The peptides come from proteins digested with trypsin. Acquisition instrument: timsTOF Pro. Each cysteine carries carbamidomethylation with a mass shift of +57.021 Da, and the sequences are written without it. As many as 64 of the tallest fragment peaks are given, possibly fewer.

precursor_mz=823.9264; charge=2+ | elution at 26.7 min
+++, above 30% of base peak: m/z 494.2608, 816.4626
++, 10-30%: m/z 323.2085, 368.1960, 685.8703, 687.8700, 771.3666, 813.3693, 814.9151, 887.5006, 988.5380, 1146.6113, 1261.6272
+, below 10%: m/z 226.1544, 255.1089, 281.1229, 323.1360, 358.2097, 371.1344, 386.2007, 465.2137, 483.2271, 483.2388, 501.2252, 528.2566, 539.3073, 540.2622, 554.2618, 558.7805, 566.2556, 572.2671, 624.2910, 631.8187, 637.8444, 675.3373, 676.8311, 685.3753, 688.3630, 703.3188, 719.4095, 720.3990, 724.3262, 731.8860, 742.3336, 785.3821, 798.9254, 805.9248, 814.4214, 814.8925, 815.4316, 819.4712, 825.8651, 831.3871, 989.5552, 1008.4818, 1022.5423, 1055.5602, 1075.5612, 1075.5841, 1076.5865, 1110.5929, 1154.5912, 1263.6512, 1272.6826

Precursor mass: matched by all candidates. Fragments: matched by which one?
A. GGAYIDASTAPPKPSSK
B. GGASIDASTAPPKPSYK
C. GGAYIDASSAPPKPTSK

Choice B (GGASIDASTAPPKPSYK). Matches (b and y ions) = 0 for A, 13 for B and 0 for C.

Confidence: 99%
Ion assignments: int. PK (226.15), b4-H2O (255.11), int. PPK (323.21), a5 (358.21), b5-H2O (368.20), b5 (386.20), b6-H2O (483.23), y4 (494.26), b6 (501.23), b7-H2O (554.26), b7 (572.27), y13 2+ (687.87), y6 (719.41), b9-H2O (742.33), b10-H2O (813.37), precursor-H2O 2+ (814.92), y7 (816.46), b10 (831.39), y8 (887.50), y9 (988.54), y10 (1075.58), y11 (1146.61), y12 (1261.63)